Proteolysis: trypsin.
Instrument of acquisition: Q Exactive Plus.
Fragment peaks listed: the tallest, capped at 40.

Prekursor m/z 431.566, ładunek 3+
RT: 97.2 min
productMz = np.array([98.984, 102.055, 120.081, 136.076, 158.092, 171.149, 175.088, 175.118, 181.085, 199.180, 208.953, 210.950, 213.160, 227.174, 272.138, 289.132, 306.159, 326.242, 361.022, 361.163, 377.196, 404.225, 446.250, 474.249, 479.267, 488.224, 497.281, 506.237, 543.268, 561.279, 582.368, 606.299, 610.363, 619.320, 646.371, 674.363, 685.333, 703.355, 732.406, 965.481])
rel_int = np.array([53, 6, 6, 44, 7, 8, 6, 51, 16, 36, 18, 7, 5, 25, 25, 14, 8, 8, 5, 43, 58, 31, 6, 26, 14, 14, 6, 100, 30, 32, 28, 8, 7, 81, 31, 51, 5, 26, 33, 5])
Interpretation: RGM(+15.99)ISLLEAMR
Confidence in the match: 0.99
Bond coverage: 8 of 10; Precursor neutral mass: 1291.676 Da; Order taken from the database: R1-M3
Marked peaks:
| m/z | ion |
|---|---|
| 102.06 | imm. E |
| 158.09 | y1-17 |
| 175.12 | y1 |
| 181.09 | b3(2+) |
| 199.18 | int. LL-28 |
| 227.17 | int. LL |
| 272.14 | b5-18(2+) |
| 289.13 | y2-17 |
| 306.16 | y2 |
| 361.16 | b3 |
| 377.20 | y3 |
| 446.25 | a4 |
| 474.25 | b4 |
| 488.22 | y4-18 |
| 497.28 | b5-64 |
| 506.24 | y4 |
| 543.27 | b5-18 |
| 561.28 | b5 |
| 610.36 | b6-64 |
| 619.32 | y5 |
| 646.37 | a6 |
| 674.36 | b6 |
| 732.41 | y6 |